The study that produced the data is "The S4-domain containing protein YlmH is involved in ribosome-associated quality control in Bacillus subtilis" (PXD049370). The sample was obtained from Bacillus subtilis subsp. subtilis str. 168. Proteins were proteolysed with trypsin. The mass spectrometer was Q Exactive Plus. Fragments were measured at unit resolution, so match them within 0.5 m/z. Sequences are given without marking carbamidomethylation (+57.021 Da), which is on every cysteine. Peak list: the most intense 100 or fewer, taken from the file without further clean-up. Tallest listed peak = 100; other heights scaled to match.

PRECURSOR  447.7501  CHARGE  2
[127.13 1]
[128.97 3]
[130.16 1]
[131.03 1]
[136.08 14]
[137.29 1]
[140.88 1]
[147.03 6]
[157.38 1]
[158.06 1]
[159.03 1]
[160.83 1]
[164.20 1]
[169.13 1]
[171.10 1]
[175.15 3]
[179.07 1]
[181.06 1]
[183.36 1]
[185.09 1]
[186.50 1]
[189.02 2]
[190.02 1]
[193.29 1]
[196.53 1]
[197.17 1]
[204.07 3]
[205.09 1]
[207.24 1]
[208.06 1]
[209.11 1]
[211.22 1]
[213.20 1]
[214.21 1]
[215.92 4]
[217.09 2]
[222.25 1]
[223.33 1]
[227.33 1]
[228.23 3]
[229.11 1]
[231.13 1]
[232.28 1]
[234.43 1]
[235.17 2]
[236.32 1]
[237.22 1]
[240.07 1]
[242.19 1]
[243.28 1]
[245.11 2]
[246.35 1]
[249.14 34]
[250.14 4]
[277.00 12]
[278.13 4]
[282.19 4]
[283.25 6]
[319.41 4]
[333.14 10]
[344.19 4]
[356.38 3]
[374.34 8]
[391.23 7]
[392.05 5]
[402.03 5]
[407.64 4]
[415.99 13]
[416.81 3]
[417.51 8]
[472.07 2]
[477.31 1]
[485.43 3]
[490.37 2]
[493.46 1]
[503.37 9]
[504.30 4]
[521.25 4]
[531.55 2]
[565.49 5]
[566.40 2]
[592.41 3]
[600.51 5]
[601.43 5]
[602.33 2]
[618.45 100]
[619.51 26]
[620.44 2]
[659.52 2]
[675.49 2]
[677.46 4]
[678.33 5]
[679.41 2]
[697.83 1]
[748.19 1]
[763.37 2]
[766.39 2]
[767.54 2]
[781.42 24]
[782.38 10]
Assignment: LYDEVKK (prob. 99%)
Elemental formula: C41H67N9O13
Monoisotopic mass: 893.4858 Da
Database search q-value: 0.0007
Taxon: Bacillus subtilis
Order not shown by the fragments: V5-K6
Assignments: imm Y (136.08), y1 (147.03), a2 (249.14), b2 (277.00), y3-H2O (356.38), y3 (374.34), y4-H2O (485.43), y4 (503.37), y4 isotope (504.30), b4 (521.25), y5 (618.45), y5 isotope (619.51), y6-H2O (763.37), y6 (781.42), y6 isotope (782.38)